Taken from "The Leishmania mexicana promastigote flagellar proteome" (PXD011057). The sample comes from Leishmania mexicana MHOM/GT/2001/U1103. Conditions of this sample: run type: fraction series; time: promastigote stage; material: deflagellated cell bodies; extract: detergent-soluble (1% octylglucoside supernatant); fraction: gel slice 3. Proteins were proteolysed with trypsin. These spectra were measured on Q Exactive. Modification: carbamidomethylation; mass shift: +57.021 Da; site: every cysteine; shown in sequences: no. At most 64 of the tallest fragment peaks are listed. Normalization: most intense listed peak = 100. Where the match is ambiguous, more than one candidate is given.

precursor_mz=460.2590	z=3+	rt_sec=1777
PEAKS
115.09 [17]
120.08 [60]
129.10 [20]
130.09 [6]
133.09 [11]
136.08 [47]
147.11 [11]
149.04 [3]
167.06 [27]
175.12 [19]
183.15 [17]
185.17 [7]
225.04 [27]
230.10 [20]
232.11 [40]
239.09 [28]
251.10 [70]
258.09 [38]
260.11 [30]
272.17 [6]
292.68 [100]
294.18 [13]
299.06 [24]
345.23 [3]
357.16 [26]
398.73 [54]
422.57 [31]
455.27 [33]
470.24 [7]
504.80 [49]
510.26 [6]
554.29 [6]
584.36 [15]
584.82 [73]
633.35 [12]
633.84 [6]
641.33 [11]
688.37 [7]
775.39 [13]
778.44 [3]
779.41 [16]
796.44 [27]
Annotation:
* 175.12 = y1
* 272.17 = y2
* 584.36 = y5
* 292.68 = y5²⁺
* 796.44 = y7
* 398.73 = y7²⁺
* 455.27 = y8²⁺
* 504.80 = y9²⁺
* 584.82 = y10²⁺
* 633.35 = y11²⁺
* 422.57 = y11³⁺
* 470.24 = b4
* 778.44 = y7-H2O
* 779.41 = y7-NH3
* 183.15 = a2
* 230.10 = internal PC-CO
* 232.11 = internal CV-CO
* 258.09 = internal PC
* 260.11 = internal CV
* 357.16 = internal PCV
Top hit: IPCVLPDGVRPR (confidence 0.99)
Modifications: only the fixed ones
Calculated monoisotopic mass: 1377.7551 Da
Explained intensity: 59%
Backbone bonds with an ion: 8 of 11
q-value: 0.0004
From protein: CS domain-containing protein (LMXM_28_2170, E9B038)
Position in protein: 28-39
Neutral mass: 1377.755 Da